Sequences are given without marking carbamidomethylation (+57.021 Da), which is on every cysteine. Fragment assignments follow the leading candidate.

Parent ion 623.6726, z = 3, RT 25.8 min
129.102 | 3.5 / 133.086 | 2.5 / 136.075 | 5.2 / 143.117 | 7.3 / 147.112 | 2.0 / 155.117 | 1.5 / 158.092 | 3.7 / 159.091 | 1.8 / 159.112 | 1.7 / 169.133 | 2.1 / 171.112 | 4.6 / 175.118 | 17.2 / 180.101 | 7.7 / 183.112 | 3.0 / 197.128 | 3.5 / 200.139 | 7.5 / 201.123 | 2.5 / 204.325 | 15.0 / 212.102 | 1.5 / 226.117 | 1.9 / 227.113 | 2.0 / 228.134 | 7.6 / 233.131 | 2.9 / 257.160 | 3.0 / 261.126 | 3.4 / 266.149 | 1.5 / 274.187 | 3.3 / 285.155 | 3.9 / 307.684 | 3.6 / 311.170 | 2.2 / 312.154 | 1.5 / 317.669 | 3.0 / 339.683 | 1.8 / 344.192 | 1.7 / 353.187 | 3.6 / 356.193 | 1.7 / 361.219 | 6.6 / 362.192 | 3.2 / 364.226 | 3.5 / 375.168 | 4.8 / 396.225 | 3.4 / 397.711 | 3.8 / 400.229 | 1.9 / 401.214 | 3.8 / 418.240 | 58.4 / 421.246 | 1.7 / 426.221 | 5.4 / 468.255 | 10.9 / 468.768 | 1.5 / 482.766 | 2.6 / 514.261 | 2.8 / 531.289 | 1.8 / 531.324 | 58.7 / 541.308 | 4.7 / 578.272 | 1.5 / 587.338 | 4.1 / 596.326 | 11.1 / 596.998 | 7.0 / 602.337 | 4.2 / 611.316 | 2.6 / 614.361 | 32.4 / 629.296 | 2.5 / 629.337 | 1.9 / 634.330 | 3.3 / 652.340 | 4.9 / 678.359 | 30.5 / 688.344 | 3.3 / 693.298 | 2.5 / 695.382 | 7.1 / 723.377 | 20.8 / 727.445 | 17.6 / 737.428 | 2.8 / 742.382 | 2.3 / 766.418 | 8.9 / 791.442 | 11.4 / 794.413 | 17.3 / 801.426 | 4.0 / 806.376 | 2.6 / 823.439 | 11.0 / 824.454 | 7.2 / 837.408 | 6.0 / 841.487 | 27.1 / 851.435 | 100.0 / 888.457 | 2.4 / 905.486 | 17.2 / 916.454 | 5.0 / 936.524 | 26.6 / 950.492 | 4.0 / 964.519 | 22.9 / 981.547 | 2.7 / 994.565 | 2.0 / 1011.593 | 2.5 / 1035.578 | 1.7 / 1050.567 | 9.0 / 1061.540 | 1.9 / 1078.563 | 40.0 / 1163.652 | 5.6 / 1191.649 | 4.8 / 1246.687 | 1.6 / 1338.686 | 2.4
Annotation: 175.12 = y1 +R; 274.19 = y2 +V; 361.22 = y3 +S; 418.24 = y4 +G; 531.32 = y5 +I; 678.36 = y6 +M[Oxidation]; 339.68 = y6^2; 791.44 = y7 +L; 396.23 = y7^2; 905.49 = y8 +N; 312.15 = b3 +[Gln->pyro-Glu]-QIS; 468.26 = b4 +R; 652.34 = b6 +PS; 723.38 = b7 +A; 362.19 = b7^2; 794.41 = b8 +A; 397.71 = b8^2; 851.44 = b9 +G; 426.22 = b9^2; 964.52 = b10 +I; 482.77 = b10^2; 1078.56 = b11 +N; 1191.65 = b12 +L; 596.33 = b12^2; 1338.69 = b13 +M[Oxidation]; 158.09 = y1-17; 257.16 = y2-17; 344.19 = y3-17; 400.23 = y4-18; 401.21 = y4-17; 614.36 = y6-64; 307.68 = y6-64^2; 727.45 = y7-64; 364.23 = y7-64^2; 841.49 = y8-64; 888.46 = y8-17; 1011.59 = y10-64; 226.12 = b4-17^2; 634.33 = b6-18; 317.67 = b6-18^2; 353.19 = b7-18^2; 1061.54 = b11-17; 197.13 = a2; 695.38 = a7; 766.42 = a8; 823.44 = a9; 936.52 = a10; 1050.57 = a11; 1163.65 = a12; 602.34 = prec-64^3; 143.12 = int GI-28; 171.11 = int GI; 183.11 = int IS-18; 200.14 = int IN-28; 201.12 = int IS; 228.13 = int IN; 233.13 = int LM[Oxidation]-28; 261.13 = int LM[Oxidation]; 285.16 = int GIN; 356.19 = int AGIN; 375.17 = int NLM[Oxidation]
What it could be:
- [Gln->pyro-Glu]-QISRPSAAGINLM[Oxidation]IGSVR | 99%
Chemical formula: C79H137N25O25S
Theoretical neutral mass: 1867.9938 Da
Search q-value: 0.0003
Source protein: ATP-dependent RNA helicase A (Dhx9, O70133)
Protein's organism: Mus musculus
Neutral mass: 1867.996 Da

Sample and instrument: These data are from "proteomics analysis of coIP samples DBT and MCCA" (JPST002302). Source species: Mus musculus. Protease: trypsin. MS2 spectra: HCD, acquired on Q Exactive.